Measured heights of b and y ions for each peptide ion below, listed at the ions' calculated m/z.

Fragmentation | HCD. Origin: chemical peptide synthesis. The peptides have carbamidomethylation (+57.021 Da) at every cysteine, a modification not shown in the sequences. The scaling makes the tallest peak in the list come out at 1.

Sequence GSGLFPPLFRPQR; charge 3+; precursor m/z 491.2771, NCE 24
```
(145.061 0.04) [b2]
(175.119 0.01) [y1]
(202.082 0.03) [b3]
(315.166 0.06) [b4]
(400.230 0.01) [y3]
(457.272 0.05) [y7++]
(462.235 0.03) [b5]
(505.798 0.91) [y8++]
(556.331 0.01) [y4]
(559.287 0.01) [b6]
(579.333 1.00) [y9++]
(635.875 0.07) [y10++]
(664.385 0.31) [y11++]
(913.537 0.01) [y7]
(1010.589 0.01) [y8]
```

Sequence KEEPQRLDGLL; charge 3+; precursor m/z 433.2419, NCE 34
```
(132.102 1.00) [y1]
(245.186 0.03) [y2]
(258.145 0.07) [b2]
(384.704 0.04) [b6++]
(387.187 0.07) [b3]
(441.246 0.04) [b7++]
(498.759 0.11) [b8++]
(527.270 0.38) [b9++]
(530.318 0.01) [y5]
(583.812 0.14) [b10++]
(768.400 0.02) [b6]
(881.484 0.05) [b7]
(996.511 0.01) [b8]
(1053.532 0.09) [b9]
```

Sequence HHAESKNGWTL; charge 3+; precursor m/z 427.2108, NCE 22
```
(132.102 0.86) [y1]
(233.150 0.33) [y2]
(275.125 0.14) [b2]
(402.691 0.11) [b7++]
(475.205 0.19) [b4]
(524.241 0.29) [b9++]
(574.765 1.00) [b10++]
```